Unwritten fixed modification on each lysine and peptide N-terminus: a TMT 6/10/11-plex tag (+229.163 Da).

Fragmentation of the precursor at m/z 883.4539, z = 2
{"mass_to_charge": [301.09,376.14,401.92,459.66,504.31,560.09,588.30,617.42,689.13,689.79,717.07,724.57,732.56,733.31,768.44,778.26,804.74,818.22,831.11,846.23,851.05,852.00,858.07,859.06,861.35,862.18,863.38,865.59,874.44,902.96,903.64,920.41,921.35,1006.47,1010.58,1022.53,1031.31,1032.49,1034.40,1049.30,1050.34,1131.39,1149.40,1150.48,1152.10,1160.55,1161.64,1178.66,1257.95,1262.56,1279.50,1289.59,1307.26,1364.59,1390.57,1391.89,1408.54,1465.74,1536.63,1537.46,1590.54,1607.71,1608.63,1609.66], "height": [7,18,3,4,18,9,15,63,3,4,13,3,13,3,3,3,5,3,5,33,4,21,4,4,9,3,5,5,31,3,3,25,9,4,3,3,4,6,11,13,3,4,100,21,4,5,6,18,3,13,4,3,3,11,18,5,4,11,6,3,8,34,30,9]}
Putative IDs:
#1 ATGEEEGMDIQK, 99%
Error: -2.1 ppm
Backbone bonds with an ion: 10 of 11
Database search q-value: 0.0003
Protein's organism: Homo sapiens
Measured neutral mass: 1764.893 Da
Assignments:
- y1+, 376.14
- y2+, 504.31
- y3+, 617.42
- y4+, 732.56
- y5+, 863.38
- y6+, 920.41
- y7+, 1049.30
- y8+, 1178.66
- y10+, 1364.59
- y11+, 1465.74
- b1+, 301.09
- b4+, 588.30
- b5+, 717.07
- b6+, 846.23
- b8+, 1034.40
- b9+, 1149.40
- b10+, 1262.56
- b11+, 1390.57
- y7-NH3+, 1032.49
- y8-H2O+, 1160.55
- y8-NH3+, 1161.64
- y9-H2O+, 1289.59
- b9-H2O+, 1131.39
- a4+, 560.09
- a8+, 1006.47
- precursor-H2O++, 874.44
- y6+ isotope, 921.35
- y7+ isotope, 1050.34
- b9+ isotope, 1150.48

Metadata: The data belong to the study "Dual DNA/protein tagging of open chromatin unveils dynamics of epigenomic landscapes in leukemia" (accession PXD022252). The sample analysed here came from Homo sapiens. Biotin-labelled nuclear lysates enriched on streptavidin beads, on-bead LysC/trypsin digestion, TMT labelling, pooling, basic reversed-phase fractionation into 24 fractions; nanoLC on Accucore C18, Orbitrap Fusion with SPS-MS3 TMT quantification. Sample conditions: material: nuclear lysate; extract: streptavidin enrichment of biotin-tagged chromatin proteins. Peptides were produced with trypsin as the protease. Instrument used: LTQ Orbitrap. Fragmentation used: CID. The fragment scans are low resolution (about ±0.5 m/z).